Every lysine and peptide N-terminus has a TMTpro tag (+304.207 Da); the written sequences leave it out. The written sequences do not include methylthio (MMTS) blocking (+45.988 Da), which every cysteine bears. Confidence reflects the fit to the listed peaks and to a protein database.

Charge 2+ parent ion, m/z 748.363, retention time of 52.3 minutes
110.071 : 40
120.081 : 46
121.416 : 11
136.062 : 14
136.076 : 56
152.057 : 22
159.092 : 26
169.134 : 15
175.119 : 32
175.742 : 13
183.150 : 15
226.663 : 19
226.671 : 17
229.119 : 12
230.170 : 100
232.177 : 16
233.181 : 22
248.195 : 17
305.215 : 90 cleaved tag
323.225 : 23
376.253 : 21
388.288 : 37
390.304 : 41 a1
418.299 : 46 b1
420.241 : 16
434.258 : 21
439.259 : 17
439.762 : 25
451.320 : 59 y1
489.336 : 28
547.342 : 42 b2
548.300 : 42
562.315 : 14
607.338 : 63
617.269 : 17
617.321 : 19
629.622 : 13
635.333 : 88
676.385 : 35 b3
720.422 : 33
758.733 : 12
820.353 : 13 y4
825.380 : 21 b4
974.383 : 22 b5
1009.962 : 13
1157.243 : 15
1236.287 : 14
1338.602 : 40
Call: LEECCAK, probability 0.98
Chemical formula: C49[13C]14H108N10[15N]4O18S4; Intensity explained: 26%; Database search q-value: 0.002; Source protein: Albumin (ALB, P02769); Residues: 380-386; Organism: Bos taurus; Specificity: one end was not made by the enzyme; Residues the ladder does not order: none

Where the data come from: Organism(s): Homo sapiens. The sample: strain: LNCaP; material: nuclear lysate. Protein cleavage by trypsin. Instrument and fragmentation method: Orbitrap Exploris 480, HCD.